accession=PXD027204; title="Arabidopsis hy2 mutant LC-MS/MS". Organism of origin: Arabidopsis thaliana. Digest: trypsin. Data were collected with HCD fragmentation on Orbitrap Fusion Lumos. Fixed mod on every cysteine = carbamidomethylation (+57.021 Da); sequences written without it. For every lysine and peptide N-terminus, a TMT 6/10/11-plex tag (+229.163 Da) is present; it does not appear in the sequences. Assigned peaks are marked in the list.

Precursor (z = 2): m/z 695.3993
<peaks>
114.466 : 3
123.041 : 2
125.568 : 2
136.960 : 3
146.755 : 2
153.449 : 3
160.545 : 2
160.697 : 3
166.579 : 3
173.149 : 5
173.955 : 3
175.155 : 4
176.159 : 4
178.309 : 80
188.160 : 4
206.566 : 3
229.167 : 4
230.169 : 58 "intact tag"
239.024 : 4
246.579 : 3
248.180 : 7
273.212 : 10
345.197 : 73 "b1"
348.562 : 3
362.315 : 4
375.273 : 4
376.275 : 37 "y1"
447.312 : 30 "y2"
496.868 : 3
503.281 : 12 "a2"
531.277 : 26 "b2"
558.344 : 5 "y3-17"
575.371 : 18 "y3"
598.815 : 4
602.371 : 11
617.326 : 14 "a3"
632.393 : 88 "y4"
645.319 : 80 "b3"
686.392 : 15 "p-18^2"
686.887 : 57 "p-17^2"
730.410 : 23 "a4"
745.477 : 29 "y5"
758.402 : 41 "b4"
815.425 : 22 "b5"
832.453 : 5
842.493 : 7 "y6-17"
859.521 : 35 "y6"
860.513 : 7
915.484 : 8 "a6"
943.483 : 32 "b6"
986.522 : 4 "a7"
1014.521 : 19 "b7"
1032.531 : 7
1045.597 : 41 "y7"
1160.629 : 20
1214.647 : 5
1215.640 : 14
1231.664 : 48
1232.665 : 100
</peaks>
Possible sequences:
* DWNIGQAK | very strong, 99%
Mods: only the fixed ones
Molecular formula: C57[13C]8H102N14[15N]2O17
Monoisotopic mass: 1388.7818 Da
Matched intensity: 67%
Backbone bonds with an ion: 7 of 7